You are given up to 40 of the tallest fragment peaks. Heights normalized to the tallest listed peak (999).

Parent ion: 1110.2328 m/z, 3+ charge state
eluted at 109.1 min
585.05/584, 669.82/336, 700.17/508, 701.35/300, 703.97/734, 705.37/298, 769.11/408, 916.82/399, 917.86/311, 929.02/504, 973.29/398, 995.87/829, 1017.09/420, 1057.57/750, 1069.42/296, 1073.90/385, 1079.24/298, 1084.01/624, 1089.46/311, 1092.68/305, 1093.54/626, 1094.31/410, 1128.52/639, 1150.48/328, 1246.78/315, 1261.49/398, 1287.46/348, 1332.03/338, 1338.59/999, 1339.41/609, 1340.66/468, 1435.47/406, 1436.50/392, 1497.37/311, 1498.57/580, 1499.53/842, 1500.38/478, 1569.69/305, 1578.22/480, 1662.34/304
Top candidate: (+229.16)-ASSAPPASSLYSSPVNSSAPLAEDIDPELAR, 90%
Modifications: a TMT 6/10/11-plex tag on the N-terminus
Precursor error: +2.8 ppm
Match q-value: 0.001
Protein: Hepatocyte growth factor-regulated tyrosine kinase substrate (HGS, O14964)
Position in protein: 298-328
Specificity: one end was not made by the enzyme
Residues whose order the peaks leave open: A1-Y11, P14-S17, P20-L21, E23-I25, P27-A30
Assigned peaks: y5 = 585.05, y6 = 700.17, y9 = 1057.57, y10 = 1128.52, y12 = 1338.59, y12^2 = 669.82, y13^2 = 705.37, b11 = 1261.49, b13 = 1435.47, b17^2 = 916.82, b19^2 = 995.87, b30^2 = 1578.22, y6+i = 701.35, y12+i = 1339.41, b13+i = 1436.50

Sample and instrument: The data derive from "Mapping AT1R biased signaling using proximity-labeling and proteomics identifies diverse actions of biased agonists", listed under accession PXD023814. The sample was taken from Homo sapiens. Sample conditions: material: cells (streptavidin-enriched proximity-labeled proteins); genotype: doxycycline-inducible AT1R-APEX overexpression; extract: biotin-streptavidin enrichment; method: TMT multiplexed labeling, Orbitrap. Peptides were produced with trypsin as the protease. Ions fragmented via CID. Expect fragment mass errors of up to 0.5 m/z.